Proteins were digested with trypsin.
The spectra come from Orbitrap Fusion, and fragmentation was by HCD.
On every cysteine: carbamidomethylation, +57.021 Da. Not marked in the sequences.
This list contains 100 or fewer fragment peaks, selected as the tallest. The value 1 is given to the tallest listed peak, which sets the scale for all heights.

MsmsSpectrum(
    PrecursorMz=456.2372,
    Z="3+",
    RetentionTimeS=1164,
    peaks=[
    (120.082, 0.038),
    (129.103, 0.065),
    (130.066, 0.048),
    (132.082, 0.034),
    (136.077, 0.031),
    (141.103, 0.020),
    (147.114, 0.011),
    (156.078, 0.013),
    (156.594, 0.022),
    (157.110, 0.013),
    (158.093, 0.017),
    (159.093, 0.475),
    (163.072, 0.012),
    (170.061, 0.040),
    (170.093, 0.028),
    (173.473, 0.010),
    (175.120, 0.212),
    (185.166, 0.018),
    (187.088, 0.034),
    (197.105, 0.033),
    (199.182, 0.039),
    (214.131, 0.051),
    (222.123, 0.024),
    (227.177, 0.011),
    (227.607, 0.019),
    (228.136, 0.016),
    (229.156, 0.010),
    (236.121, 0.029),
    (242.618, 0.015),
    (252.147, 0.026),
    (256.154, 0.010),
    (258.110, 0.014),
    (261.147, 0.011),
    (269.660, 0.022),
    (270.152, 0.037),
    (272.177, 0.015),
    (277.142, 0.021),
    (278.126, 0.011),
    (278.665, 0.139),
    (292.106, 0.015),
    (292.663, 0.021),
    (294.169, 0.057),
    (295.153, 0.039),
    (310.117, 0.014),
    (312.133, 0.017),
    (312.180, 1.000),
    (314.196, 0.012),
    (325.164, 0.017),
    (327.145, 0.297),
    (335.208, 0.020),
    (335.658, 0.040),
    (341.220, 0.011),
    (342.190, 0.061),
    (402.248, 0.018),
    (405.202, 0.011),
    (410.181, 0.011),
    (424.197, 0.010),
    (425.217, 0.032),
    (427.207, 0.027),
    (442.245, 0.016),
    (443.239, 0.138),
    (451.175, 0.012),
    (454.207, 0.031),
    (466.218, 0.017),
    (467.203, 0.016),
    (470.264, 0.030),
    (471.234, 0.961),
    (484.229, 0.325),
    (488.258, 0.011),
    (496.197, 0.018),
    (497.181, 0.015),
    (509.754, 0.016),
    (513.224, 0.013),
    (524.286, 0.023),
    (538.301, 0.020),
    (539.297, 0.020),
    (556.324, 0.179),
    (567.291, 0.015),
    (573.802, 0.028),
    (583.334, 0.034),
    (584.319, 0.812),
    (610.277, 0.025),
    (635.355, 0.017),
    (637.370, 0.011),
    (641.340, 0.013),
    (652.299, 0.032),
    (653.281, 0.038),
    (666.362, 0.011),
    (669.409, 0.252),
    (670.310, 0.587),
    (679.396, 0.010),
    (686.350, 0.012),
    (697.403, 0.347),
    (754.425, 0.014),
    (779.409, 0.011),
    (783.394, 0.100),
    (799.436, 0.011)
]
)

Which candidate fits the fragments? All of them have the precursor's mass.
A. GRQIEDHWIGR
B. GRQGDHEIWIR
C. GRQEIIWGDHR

C, namely GRQEIIWGDHR.

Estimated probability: 99%
Marked peaks:
175.120 y1
312.180 y2
156.594 y2++
427.207 y3
484.229 y4
242.618 y4++
670.310 y5
335.658 y5++
783.394 y6
214.131 b2
342.190 b3
471.234 b4
236.121 b4++
584.319 b5
292.663 b5++
697.403 b6
442.245 b7++
157.110 y1-H2O
158.093 y1-NH3
294.169 y2-H2O
295.153 y2-NH3
410.181 y3-NH3
466.218 y4-H2O
467.203 y4-NH3
652.299 y5-H2O
653.281 y5-NH3
327.145 y5-NH3++
197.105 b2-NH3
325.164 b3-NH3
454.207 b4-NH3
227.607 b4-NH3++
567.291 b5-NH3
679.396 b6-H2O
314.196 a3
443.239 a4
556.324 a5
669.409 a6
199.182 int. II-CO
227.177 int. II
258.110 int. QE
310.117 int. GDH
496.197 int. WGDH
159.093 W immonium